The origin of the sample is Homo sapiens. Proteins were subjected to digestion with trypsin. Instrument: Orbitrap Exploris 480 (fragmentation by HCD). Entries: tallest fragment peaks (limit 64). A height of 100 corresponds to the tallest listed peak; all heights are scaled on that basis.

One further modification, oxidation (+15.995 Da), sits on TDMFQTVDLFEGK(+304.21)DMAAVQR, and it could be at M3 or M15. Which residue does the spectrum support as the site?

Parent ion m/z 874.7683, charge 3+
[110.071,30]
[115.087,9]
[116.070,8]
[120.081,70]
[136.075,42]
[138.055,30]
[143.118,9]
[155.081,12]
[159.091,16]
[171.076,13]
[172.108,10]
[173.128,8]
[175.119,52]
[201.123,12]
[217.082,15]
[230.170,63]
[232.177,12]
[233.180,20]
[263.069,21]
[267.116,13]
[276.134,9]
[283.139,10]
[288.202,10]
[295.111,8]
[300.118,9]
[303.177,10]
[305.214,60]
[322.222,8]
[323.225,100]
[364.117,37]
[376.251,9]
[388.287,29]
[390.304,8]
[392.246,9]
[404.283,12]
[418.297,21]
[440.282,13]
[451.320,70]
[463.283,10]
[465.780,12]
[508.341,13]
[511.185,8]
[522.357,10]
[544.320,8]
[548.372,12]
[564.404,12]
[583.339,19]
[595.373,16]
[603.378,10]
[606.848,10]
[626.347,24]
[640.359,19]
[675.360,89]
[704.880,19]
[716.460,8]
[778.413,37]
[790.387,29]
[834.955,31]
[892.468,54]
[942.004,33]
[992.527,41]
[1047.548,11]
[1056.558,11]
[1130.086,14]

The site that agrees with y6 at 675.360, y13++ at 892.468 and y15++ at 992.527 is M3 and not M15. The modification lies on M3, hence TDM(+15.99)FQTVDLFEGK(+304.21)DMAAVQR.

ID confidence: 0.99
Identified fragments: y6 = 675.360 | Imm-F = 120.081 | tag ion = 305.214 | y13++ = 892.468 | y1 = 175.119 | y15++ = 992.527 | y11++ = 778.413 | b3 = 364.117 | y14++ = 942.004 | y12++ = 834.955 | y7 = 790.387 | internal-DM(+15.99) = 263.069 | y9++ = 640.359 | y10++ = 704.880 | b2 = 217.082 | y17++ = 1130.086 | internal-M(+15.99)F-CO = 267.116 | internal-TV = 201.123 | y16-H2O++ = 1047.548 | y16++ = 1056.558 | y2 = 303.177 | b3-CH4SO = 300.118 | internal-FQ = 276.134 | internal-M(+15.99)F = 295.111 | b4 = 511.185 | internal-TV-CO = 173.128 | y5 = 544.320